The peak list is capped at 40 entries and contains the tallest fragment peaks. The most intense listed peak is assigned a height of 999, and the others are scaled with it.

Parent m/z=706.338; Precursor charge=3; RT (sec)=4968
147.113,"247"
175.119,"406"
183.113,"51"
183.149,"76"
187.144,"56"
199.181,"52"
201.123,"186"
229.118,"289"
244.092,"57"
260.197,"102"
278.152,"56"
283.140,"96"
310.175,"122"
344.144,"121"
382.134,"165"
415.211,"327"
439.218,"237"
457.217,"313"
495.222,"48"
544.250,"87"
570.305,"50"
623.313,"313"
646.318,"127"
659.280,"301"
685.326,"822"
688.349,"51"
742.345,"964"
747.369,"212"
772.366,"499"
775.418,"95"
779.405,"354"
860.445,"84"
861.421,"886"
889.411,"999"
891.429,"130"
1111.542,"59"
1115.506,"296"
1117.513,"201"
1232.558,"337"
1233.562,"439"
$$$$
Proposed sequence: ARNDLDGFIDDIIDEHMK (confidence 0.99)
Mods: none | Monoisotopic mass: 2115.9895 Da | Matched intensity: 74% | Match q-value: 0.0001 | Measured neutral mass: 2115.992 Da
Fragment matches: 147.113 y1 | 278.152 y2 | 415.211 y3 | 544.250 y4 | 659.280 y5 | 772.366 y6 | 1115.506 y9 | 457.217 b4 | 570.305 b5 | 685.326 b6 | 742.345 b7 | 889.411 b8 | 1117.513 b10 | 1232.558 b11 | 861.421 a8 | 201.123 int(DL-CO) | 229.118 int(DL) | 344.144 int(DLD) | 382.134 int(DEH) | 495.222 int(IDEH) | 1233.562 b11 iso1

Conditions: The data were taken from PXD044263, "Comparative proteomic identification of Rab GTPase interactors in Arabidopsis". This one is from Arabidopsis thaliana. Sample details: strain: Col-0; material: roots; treatment: naphthyl acetic acid; dose: 5 µM; time: 3 days after treatment (17 days growth); medium: 0.3x Murashige and Skoog, 1% sucrose, liquid; extract: anti-GFP co-immunoprecipitation of crosslinked microsomes. Proteins were cut into peptides with trypsin. Mass spectrometer: Q Exactive.